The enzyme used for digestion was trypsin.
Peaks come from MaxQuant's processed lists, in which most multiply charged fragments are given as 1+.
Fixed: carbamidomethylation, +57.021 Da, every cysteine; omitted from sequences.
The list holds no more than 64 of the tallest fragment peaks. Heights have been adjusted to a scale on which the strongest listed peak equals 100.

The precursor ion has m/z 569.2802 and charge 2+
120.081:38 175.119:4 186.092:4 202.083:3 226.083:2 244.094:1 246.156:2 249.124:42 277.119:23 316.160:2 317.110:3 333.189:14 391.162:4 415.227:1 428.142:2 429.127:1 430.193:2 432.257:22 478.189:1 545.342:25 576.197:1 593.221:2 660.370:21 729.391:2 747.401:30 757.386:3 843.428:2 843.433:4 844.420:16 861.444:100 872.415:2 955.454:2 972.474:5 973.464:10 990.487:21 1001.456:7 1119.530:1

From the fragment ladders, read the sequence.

Precursor m/z 569.2802 at 2+ works out to 1136.546 Da neutral mass.

y ions: C-terminus first, starting mass water plus a proton (19.018):
y1 175.119: +156.101 = R
y2 246.156: +71.037 = A
y3 333.189: +87.033 = S
y4 432.257: +99.068 = V
y5 545.342: +113.085 = L/I
y6 660.370: +115.028 = D
y7 747.401: +87.031 = S
y8 861.444: +114.043 = N
y9 990.487: +129.043 = E
What is left from the last y ion to MH+: 147.07 = F

Reading the b ions from the N-terminus, with a proton (1.007) as the start:
b2 277.119: +276.112 = a gap, perhaps E + F
b3 391.162: +114.043 = N
b4 478.189: +87.027 = S
b5 593.221: +115.032 = D

The spectrum is assigned to FENSDIVSAR, calculated mass 1136.546 Da. The masses do not tell L from I, so that choice is not read from the ladders.

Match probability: 0.99
Peak annotations: Imm-F 120.08, y1 175.12, NS internal 202.08, EN-H2O internal 226.08, EN internal 244.09, y2 246.16, a2 249.12, b2 277.12, y3-NH3 316.16, NSD internal 317.11, y3 333.19, b3 391.16, y4-NH3 415.23, NSDI internal 430.19, y4 432.26, b4 478.19, y5 545.34, b5-NH3 576.20, b5 593.22, y6 660.37, y7-H2O 729.39, y7 747.40, y8-H2O 843.43, y8-NH3 844.42, y8 861.44, y9-H2O 972.47, y9-NH3 973.46, y9 990.49